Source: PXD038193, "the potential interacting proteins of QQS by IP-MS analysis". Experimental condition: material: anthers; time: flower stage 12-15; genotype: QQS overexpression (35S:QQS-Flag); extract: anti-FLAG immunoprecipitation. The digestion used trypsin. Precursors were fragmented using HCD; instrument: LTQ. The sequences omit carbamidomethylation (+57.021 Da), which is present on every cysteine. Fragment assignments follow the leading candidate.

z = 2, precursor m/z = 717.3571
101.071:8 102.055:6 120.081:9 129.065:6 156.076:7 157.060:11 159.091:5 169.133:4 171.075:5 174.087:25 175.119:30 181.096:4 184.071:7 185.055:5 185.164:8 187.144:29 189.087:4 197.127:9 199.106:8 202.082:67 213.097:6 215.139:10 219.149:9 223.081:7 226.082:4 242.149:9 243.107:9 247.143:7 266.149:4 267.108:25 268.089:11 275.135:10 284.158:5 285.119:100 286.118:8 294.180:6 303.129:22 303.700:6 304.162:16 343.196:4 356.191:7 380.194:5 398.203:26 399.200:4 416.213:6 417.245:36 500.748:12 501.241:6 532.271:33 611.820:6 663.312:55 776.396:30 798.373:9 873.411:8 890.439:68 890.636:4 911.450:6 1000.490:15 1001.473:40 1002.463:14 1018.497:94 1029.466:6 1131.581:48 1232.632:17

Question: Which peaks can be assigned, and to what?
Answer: 175.119 y1 +R, 304.162 y2 +E, 417.245 y3 +I, 532.271 y4 +D, 663.312 y5 +M, 776.396 y6 +L, 890.439 y7 +N, 1018.497 y8 +Q, 1131.581 y9 +I, 1232.632 y10 +T, 202.082 b2 +NS, 303.129 b3 +T, 416.213 b4 +I, 873.411 y7-17, 1000.490 y8-18, 1001.473 y8-17, 500.748 y8-18^2, 501.241 y8-17^2, 184.071 b2-18, 185.055 b2-17, 285.119 b3-18, 398.203 b4-18, 174.087 a2, 275.135 a3, 171.075 internal ST-18, 187.144 internal TI-28, 189.087 internal ST, 197.127 internal TI-18, 215.139 internal TI, 242.149 internal IQ, 243.107 internal QN, 343.196 internal TIQ, 356.191 internal IQN, 101.071 Q immonium, 102.055 E immonium

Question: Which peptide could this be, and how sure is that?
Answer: NSTIQNLMDIER
Reliability: 99%
Competing matches: -

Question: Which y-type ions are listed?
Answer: y1, y2, y3, y4, y5, y6, y7, y8, y9 and y10.

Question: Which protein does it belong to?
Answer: Protein QUA-QUINE STARCH (QQS, Q3E7K4), residues 19 to 30 (shared; other genes: 3).

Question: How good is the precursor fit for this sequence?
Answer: Compared with the calculated m/z (717.3563), the error amounts to +1.1 ppm.

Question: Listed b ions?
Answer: b2, b3 and b4.